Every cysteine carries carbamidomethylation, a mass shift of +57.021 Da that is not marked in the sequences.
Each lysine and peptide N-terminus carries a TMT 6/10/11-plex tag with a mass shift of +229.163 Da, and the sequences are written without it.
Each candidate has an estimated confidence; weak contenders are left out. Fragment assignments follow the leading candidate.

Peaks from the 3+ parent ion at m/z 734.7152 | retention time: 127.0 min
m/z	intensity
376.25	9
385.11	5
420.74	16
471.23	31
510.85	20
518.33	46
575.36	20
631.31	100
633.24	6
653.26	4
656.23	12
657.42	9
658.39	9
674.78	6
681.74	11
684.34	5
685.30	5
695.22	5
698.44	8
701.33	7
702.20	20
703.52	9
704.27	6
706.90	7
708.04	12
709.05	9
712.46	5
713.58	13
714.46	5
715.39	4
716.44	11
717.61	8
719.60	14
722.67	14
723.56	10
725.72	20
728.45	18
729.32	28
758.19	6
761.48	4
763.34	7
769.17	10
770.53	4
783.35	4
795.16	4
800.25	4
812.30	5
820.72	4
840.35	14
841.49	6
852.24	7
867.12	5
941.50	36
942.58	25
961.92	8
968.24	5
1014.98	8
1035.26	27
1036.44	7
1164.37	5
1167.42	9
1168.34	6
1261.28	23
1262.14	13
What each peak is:
ion	m/z
y12++	631.31
y10++	518.33
b7	941.50
b7++	471.23
y10	1035.26
b7 M+1	942.58
y12	1261.28
b9-H2O++	575.36
b6++	420.74
b6	840.35
y12 M+1	1262.14
b4	656.23
y13++	681.74
b5	769.17
b9	1167.42
b18++	1014.98
b17-H2O++	961.92
y10 M+1	1036.44
b6 M+1	841.49
b9 M+1	1168.34
y11	1164.37
y6	695.22
y8	867.12
Top hit: ELLALATPEPAGDCSSVSR
ID confidence: good
Close rivals: none found
Modifications: only the fixed ones; Matched intensity: 55%; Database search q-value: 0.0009; Measured neutral mass: 2201.124 Da

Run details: The study's record names Homo sapiens and Mus musculus. Sample details: material: hippocampus; tmt channels: Ubqln2 knockout and wild type littermates mixed; method: TMT10-plex SPS-MS3, Orbitrap Fusion; fraction: 7. The proteins underwent trypsin digestion. Precursor fragmentation: CID. Fragment masses are of low resolution, good to about 0.5 m/z.